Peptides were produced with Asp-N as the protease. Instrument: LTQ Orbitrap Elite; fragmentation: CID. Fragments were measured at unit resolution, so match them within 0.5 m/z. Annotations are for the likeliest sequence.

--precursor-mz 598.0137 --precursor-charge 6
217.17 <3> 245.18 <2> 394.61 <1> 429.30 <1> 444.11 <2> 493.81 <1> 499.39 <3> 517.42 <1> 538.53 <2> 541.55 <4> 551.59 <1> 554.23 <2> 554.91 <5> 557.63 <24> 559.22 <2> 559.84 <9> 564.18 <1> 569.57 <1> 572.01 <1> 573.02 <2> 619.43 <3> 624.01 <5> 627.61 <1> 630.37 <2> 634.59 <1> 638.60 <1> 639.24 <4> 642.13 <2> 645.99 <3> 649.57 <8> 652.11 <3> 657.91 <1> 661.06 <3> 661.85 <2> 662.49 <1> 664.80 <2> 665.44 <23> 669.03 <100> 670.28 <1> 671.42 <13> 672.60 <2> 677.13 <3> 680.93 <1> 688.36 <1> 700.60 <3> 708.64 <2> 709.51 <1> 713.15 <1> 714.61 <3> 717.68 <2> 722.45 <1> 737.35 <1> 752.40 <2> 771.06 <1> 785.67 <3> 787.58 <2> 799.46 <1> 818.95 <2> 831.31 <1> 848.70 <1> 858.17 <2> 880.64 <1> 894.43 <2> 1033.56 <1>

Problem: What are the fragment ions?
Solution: y6+ (700.60) | y7+ +S (787.58) | y21+++ (785.67) | b2+ +DE (245.18) | a2+ (217.17)

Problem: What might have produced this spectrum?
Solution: DEPPKALEVLHTLVAQKLKKSIEEVSPQKSIK, 99%

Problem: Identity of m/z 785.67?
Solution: m/z 785.67 corresponds to y21+++, i.e. the last 21 residues (TLVAQKLKKSIEEVSPQKSIK), charge 3+.